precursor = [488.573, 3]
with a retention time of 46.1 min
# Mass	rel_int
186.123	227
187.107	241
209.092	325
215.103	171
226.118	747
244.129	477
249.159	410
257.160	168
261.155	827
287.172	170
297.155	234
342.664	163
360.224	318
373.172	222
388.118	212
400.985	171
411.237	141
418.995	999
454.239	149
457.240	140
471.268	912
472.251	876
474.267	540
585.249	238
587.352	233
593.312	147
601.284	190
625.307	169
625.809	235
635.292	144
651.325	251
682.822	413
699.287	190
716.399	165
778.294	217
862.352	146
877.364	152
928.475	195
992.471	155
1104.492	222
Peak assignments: 187.107 is a2, 215.103 is b2, 244.129 is y2-NH3, 261.155 is y2, 360.224 is y3, 373.172 is internal-DKE, 457.240 is y4-NH3, 474.267 is y4, 587.352 is y5, 593.312 is y10-CH4SO 2+, 601.284 is b5, 625.307 is y10 2+, 625.809 is y10 2+ M+1, 682.822 is y11 2+, 716.399 is y6, 877.364 is b7, 928.475 is y8-CH4SO, 992.471 is y8, 1104.492 is b9
Best hit: VDKEEM[Oxidation]ELNVNK (0.99)
Modified residues: oxidation on M6; Explained intensity: 42%; Backbone bonds with an ion: 9 of 11; Stretches of unproven order: K3-E4, N11-K12

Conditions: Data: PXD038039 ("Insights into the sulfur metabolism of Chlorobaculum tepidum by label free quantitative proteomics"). The biological material was derived from Chlorobaculum tepidum TLS. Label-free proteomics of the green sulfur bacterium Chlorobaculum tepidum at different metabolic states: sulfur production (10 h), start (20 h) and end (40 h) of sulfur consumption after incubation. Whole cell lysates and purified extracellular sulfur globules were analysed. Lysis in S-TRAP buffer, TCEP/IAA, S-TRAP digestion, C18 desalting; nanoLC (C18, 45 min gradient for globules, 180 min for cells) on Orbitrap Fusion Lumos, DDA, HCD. Sample conditions: material: whole cell lysate; time: 20 hours post incubation. The proteins underwent trypsin digestion. Note that fragmentation was by HCD.